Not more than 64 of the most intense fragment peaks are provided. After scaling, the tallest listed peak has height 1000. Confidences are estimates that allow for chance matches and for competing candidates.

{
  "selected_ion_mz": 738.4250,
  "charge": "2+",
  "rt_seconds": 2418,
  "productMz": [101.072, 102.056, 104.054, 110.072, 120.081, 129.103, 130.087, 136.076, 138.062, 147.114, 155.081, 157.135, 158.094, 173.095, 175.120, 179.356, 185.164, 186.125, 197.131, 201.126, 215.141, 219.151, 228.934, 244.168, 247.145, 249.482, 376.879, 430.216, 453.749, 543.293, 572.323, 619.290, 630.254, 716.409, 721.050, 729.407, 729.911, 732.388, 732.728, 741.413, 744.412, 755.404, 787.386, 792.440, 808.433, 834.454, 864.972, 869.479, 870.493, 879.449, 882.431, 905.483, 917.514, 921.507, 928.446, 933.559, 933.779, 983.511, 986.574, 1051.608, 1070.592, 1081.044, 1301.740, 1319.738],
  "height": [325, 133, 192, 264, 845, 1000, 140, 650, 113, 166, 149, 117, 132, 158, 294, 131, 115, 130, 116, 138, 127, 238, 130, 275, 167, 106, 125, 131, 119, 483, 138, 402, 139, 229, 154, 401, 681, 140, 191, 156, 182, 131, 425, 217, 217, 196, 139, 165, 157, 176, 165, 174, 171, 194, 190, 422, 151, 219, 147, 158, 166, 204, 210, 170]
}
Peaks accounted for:
F immonium 120.081
y1-NH3+ 158.094
y1+ 175.120
b5+ 543.293
p-NH3++ 729.911
b9+ 869.479
y9+ 933.559
b13+ 1301.740
y13+ 1319.738
Shortlist:
1. RSALDLAAALFTAR (90%)
Elemental formula: C65H110N20O19
Monoisotopic mass: 1474.8256 Da
Mass error: +6.7 ppm
Intensity explained: 23%
Backbone bonds with an ion: 4 of 13
Protein: DGC (DEACI_1462, A0A8S0WYJ3)
Residues: 113-126
Protein's organism: Acididesulfobacillus acetoxydans
Neutral mass: 1474.835 Da
Order not fixed by the main ion series: S2-D5, L6-A9, L10-A13

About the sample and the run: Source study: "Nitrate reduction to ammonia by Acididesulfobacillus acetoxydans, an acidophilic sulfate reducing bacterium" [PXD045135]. Species: Acididesulfobacillus acetoxydans. Acididesulfobacillus acetoxydans, an acidophilic sulfate reducer, was grown with nitrate or sulfate as electron acceptor to find enzymes of dissimilatory nitrate reduction to ammonium. Comparative proteomics of four biological replicates per condition was performed. Sample details: strain: DSM 29876; material: cells; medium: anoxic basal medium with glycerol and yeast extract; time: mid-exponential phase; treatment: sulfate as electron acceptor (20 mM sulfate). The protein sample was treated with trypsin for digestion. Run on Orbitrap Exploris 480, fragmented with HCD.